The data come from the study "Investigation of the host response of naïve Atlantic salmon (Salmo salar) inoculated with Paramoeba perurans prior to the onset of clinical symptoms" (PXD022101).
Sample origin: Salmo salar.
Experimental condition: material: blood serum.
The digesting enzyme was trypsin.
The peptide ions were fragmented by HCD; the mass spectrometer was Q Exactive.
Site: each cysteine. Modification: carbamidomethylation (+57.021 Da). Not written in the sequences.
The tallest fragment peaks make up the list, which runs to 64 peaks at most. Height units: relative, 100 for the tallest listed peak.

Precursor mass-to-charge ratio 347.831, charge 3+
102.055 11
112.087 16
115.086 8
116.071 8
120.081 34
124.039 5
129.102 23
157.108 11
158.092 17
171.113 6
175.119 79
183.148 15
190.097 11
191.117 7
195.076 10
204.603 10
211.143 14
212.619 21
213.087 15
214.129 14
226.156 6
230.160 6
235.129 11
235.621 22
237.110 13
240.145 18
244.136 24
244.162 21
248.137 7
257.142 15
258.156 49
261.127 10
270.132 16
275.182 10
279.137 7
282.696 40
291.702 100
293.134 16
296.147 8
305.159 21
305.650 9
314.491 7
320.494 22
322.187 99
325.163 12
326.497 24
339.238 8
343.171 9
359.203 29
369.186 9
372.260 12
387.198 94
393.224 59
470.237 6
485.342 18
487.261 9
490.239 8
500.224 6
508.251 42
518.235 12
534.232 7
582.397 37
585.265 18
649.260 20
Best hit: RTEM[Oxidation]DAFR (prob. 0.99)
Mods: oxidation on M4 | Molecular formula: C42H68N14O15S | Explained intensity: 51% | Cleavages seen: 6 of 7
Ion assignments: [(102.055, "imm(E)"), (112.087, "imm(R-NH3)"), (120.081, "imm(F)"), (157.108, "y1-H2O+"), (158.092, "y1-NH3+"), (175.119, "y1+"), (230.160, "a2+"), (240.145, "b2-H2O+"), (258.156, "b2+"), (305.159, "y2-NH3+"), (322.187, "y2+"), (326.497, "p-CH4SO+++"), (359.203, "a3+"), (369.186, "b3-H2O+"), (387.198, "b3+"), (393.224, "y3+"), (470.237, "b4-CH4SO+"), (490.239, "y4-H2O+"), (508.251, "y4+"), (534.232, "b4+"), (585.265, "b5-CH4SO+"), (649.260, "b5+")]